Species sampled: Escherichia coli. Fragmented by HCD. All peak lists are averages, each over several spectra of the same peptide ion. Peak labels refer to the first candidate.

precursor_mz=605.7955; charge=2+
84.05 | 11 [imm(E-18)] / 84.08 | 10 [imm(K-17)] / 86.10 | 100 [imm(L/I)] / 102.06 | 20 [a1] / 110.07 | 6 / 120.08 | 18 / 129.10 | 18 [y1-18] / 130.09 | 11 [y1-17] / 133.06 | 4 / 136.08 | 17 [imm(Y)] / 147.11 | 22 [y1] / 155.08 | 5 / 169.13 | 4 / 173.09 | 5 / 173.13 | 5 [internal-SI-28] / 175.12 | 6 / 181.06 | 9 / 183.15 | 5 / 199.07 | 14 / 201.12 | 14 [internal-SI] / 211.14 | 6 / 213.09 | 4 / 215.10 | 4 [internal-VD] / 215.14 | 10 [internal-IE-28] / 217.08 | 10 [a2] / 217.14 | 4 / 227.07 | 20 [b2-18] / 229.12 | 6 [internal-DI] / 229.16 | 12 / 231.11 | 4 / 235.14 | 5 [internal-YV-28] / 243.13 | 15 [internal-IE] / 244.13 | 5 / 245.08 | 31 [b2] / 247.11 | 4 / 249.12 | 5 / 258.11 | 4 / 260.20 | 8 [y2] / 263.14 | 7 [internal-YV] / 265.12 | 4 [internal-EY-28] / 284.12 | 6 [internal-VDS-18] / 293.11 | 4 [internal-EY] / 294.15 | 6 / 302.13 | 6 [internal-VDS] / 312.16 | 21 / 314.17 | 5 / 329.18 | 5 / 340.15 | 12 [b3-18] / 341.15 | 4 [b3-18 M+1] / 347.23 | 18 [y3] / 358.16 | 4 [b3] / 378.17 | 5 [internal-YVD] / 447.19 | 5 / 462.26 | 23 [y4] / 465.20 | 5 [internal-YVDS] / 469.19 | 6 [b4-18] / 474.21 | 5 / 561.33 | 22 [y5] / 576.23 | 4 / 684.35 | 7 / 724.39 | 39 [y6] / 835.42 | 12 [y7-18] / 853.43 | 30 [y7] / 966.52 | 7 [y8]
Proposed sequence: EDIEYVDSIK
How sure: secure, 99%
Modifications: none | Chemical formula: C53H83N11O21 | Monoisotopic mass: 1209.5765 Da | Intensity explained: 75% | Cleavages seen: 8 of 9